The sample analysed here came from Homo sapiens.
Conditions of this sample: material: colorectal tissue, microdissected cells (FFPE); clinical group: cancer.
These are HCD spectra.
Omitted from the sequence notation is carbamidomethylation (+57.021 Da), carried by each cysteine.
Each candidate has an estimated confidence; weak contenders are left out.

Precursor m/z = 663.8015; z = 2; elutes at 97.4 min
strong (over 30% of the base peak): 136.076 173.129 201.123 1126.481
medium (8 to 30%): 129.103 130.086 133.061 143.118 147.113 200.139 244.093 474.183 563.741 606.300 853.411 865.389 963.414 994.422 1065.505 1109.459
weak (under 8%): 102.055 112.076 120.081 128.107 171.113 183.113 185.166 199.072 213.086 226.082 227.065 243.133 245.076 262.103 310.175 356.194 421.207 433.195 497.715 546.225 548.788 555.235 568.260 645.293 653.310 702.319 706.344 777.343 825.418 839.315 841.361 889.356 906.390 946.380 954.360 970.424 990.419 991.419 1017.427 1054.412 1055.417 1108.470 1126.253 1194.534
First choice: SIYGERFPDEN, 0.99
PTMs: none
Calculated monoisotopic mass: 1325.5888 Da
Mass error: -0.3 ppm
Cleavages seen: 8 of 10
Source protein: Peptidyl-prolyl cis-trans isomerase B (PPIB, P23284)
Organism: Homo sapiens
Fragment assignments: 133.061 (y1), 262.103 (y2), 474.183 (y4), 777.343 (y6), 906.390 (y7), 963.414 (y8), 1126.481 (y9), 563.741 (y9++), 201.123 (b2), 421.207 (b4), 706.344 (b6), 853.411 (b7), 1065.505 (b9), 1194.534 (b10), 244.093 (y2-H2O), 245.076 (y2-NH3), 889.356 (y7-NH3), 946.380 (y8-NH3), 1108.470 (y9-H2O), 1109.459 (y9-NH3), 555.235 (y9-NH3++), 183.113 (b2-H2O), 173.129 (a2), 825.418 (a7), 213.086 (int(PD)), 102.055 (imm(E)), 120.081 (imm(F)), 136.076 (imm(Y))